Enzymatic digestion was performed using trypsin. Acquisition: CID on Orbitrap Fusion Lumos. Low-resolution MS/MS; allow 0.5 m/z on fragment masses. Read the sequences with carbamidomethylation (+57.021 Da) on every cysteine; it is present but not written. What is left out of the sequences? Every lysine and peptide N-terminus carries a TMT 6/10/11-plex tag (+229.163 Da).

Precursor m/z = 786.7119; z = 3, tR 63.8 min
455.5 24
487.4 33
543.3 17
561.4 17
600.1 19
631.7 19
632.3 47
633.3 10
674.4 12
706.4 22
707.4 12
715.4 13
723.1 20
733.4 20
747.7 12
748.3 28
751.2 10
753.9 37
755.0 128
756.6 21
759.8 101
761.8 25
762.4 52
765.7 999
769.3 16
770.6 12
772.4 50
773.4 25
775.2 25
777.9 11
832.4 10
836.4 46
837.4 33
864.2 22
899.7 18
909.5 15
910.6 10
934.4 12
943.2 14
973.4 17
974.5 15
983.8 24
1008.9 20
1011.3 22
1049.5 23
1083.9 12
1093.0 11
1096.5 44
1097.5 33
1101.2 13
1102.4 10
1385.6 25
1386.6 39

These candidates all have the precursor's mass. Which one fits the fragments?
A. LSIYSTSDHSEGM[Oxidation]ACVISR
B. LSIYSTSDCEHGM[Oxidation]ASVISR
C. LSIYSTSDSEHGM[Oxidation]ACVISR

(B)

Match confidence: 99%
Ions assigned:
m/z 632.3: y6
m/z 836.4: y8
m/z 1096.5: b8
m/z 1097.5: b8 isotope
m/z 487.4: y9 2+
m/z 761.8: b11 2+
m/z 1385.6: b10
m/z 1049.5: b17 2+
m/z 706.4: b4
m/z 973.4: y9
m/z 707.4: b4 isotope
m/z 633.3: y6 isotope